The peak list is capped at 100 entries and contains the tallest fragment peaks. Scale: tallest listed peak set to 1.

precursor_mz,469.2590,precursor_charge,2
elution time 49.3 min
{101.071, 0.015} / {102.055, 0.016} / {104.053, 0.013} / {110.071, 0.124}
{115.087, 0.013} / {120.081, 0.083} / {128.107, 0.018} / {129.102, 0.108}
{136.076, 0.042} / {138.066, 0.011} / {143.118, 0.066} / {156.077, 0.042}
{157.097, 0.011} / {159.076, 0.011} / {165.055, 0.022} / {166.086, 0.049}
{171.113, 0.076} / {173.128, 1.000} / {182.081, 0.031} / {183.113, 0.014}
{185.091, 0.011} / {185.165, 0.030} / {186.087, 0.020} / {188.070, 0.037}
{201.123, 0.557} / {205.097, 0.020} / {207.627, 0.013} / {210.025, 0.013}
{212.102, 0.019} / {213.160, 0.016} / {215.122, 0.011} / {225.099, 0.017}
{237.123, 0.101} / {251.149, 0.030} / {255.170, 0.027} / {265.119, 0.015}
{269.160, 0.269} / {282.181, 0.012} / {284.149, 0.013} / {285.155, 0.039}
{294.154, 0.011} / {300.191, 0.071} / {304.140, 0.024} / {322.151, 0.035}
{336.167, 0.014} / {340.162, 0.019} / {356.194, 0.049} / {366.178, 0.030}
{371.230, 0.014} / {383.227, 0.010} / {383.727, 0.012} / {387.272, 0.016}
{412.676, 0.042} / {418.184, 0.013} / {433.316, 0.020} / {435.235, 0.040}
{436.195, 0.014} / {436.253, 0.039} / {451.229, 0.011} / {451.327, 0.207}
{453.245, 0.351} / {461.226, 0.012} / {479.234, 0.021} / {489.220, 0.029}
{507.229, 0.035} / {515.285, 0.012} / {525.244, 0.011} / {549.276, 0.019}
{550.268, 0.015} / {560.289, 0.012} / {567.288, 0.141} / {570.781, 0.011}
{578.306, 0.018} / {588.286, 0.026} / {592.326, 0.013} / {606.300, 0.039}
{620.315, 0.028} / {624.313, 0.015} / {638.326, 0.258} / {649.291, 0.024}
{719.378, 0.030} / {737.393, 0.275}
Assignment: SLVANPSHL - 99%
PTMs: none; Molecular formula: C41H68N12O13; Theoretical neutral mass: 936.5029 Da; Precursor error: +0.6 ppm; Matched intensity: 72%; Residues whose order the peaks leave open: S1-L2, H8-L9
Peak annotations:
110.071 imm H
143.118 int(VA-CO)
157.097 int(PS-CO)
171.113 int(VA)
173.128 a2
183.113 b2-H2O
185.091 int(PS)
185.165 int(LV-CO)
186.087 int(AN)
201.123 b2
212.102 int(NP)
213.160 int(LV)
225.099 int(SH)
251.149 y2-H2O
269.160 y2
282.181 b3-H2O
284.149 y5++
285.155 int(VAN)
300.191 b3
304.140 int(PSH-H2O)
322.151 int(PSH)
356.194 y3
371.230 b4
435.235 y4-H2O
436.195 int(NPSH)
453.245 y4
549.276 y5-H2O
567.288 y5
620.315 y6-H2O
638.326 y6
719.378 y7-H2O
737.393 y7

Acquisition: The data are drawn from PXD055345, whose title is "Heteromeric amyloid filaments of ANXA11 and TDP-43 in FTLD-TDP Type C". Taxonomy: Homo sapiens. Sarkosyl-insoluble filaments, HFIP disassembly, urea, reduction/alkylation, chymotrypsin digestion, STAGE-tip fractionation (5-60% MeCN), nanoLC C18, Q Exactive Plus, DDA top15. Recorded for this sample: material: prefrontal cortex, sarkosyl-insoluble filament extract; clinical group: FTLD-TDP type C; extract: sarkosyl-insoluble, chymotrypsin digest; fraction: 2. Proteins were digested with chymotrypsin. Data were collected with HCD fragmentation on Q Exactive Plus.